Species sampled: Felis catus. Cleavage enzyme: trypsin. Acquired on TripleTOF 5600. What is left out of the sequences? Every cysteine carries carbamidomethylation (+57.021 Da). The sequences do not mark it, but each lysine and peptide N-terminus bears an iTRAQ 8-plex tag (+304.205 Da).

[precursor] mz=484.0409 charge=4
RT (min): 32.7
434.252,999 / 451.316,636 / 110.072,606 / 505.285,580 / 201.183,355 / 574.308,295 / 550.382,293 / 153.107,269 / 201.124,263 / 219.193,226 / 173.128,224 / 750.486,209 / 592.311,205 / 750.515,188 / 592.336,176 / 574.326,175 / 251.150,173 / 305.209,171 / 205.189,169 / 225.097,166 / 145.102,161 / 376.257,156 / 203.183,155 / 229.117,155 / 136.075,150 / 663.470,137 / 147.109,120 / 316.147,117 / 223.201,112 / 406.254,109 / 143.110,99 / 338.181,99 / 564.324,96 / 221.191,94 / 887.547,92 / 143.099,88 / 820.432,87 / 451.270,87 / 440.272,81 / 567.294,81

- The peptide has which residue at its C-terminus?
  Lysine, i.e. K.

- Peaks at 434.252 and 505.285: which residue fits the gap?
  Between the peaks lies a gap of 71.033, matching alanine (A), for which the residue mass is 71.037.

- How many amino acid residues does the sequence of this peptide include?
  It contains 12 residues.

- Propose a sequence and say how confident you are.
  EASIDILHSIVK
Assignment confidence: 99%

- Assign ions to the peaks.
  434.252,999 [b_1+] / 451.316,636 [y_1+] / 110.072,606 [imm. H] / 505.285,580 [b_2+] / 201.183,355 [?] / 574.308,295 [b_3-H2O+] / 550.382,293 [y_2+] / 153.107,269 [?] / 201.124,263 [internal-SI] / 219.193,226 [?] / 173.128,224 [internal-SI-CO] / 750.486,209 [?] / 592.311,205 [?] / 750.515,188 [y_4+] / 592.336,176 [b_8++] / 574.326,175 [?] / 251.150,173 [internal-LH] / 305.209,171 [cleaved tag] / 205.189,169 [?] / 225.097,166 [internal-HS] / 145.102,161 [?] / 376.257,156 [?] / 203.183,155 [?] / 229.117,155 [internal-ID] / 136.075,150 [?] / 663.470,137 [y_3+] / 147.109,120 [?] / 316.147,117 [internal-SID] / 223.201,112 [?] / 406.254,109 [a_1+] / 143.110,99 [?] / 338.181,99 [internal-LHS] / 564.324,96 [a_3+] / 221.191,94 [?] / 887.547,92 [y_5+] / 143.099,88 [?] / 820.432,87 [b_5+] / 451.270,87 [?] / 440.272,81 [?] / 567.294,81 [?]

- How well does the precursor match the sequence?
  The theoretical m/z is 484.0449, which gives an error of -8.3 ppm.

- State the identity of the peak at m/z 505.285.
  The ion b_2+ gives the peak at m/z 505.285; it corresponds to the first 2 residues (EA), charge 1+.

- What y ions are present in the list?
  y1, y2, y3, y4 and y5.